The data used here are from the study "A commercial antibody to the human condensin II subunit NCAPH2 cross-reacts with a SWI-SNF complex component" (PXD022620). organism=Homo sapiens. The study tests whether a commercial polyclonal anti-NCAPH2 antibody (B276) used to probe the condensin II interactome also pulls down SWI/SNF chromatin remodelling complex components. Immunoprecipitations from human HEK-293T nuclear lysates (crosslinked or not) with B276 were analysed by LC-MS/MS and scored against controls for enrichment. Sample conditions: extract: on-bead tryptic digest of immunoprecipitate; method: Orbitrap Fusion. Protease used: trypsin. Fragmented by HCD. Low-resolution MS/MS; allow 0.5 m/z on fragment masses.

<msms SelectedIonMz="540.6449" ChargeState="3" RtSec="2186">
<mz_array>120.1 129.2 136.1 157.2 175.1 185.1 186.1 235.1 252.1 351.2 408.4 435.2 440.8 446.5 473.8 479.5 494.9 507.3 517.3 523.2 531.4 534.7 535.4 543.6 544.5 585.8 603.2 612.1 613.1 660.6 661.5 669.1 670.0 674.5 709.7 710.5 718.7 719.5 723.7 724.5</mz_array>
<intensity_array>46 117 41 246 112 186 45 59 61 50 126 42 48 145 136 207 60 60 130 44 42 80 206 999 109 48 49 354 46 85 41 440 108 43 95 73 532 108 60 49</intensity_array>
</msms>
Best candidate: AIVNHPSAALMALRR [confident, 99%]
Mods: none
Molecular formula: C70H122N24O18S
Calculated monoisotopic mass: 1618.9090 Da
Precursor error: +2.4 ppm
Cleavages seen: 6 of 14
Order not fixed by the main ion series: A1-I2, S7-R14
Matched peaks: y10++ (543.6), y13++ (718.7), y12++ (669.1), y11++ (612.1), a2 or y1-H2O (157.2), y13+++ or b10-NH3++ (479.5), b5 (535.4), b2 (185.1), y12+++ (446.5), b5-H2O or y14+++ (517.3), y11+++ (408.4), y1 (175.1), y9++ (494.9), a5 (507.3), b14++ (723.7)